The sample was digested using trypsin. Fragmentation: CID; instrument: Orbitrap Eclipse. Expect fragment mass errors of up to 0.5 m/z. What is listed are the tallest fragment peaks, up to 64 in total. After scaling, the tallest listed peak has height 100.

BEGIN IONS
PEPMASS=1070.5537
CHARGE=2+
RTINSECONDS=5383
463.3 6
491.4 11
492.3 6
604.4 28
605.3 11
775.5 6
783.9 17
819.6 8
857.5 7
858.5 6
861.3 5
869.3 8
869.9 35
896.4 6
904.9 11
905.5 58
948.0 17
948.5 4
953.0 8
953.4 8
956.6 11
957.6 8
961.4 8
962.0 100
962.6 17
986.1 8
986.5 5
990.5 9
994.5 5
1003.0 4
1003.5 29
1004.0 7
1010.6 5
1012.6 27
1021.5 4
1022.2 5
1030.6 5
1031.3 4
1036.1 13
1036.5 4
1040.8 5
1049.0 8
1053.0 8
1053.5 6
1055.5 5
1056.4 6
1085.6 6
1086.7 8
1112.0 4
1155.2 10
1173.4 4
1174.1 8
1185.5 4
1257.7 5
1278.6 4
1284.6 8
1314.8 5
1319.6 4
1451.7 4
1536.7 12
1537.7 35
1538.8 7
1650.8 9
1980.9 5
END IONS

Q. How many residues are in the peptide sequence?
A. 18 amino acid residues.

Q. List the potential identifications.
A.
#1 (tmtpro)-WLPGVVEGNGHDGDAITV: 99%

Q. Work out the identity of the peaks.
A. 463.3 (a1), 491.4 (b1), 604.4 (b2), 605.3 (b2 M+1), 857.5 (b5), 904.9 (b15++), 956.6 (b6), 957.6 (b6 M+1), 962.0 (b16++), 1055.5 (y11), 1085.6 (b7), 1536.7 (y16), 1537.7 (a12)

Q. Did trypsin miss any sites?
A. Count: 0.

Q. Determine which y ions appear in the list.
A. y11 and y16.

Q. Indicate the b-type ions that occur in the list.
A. b1, b2, b5, b6, b7, b15 and b16.

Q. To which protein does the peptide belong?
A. D-alanyl-D-alanine carboxypeptidase (KY5_2768c, A0A291Q8D9), residues 126 to 143 (not unique: other genes encoding it, 1).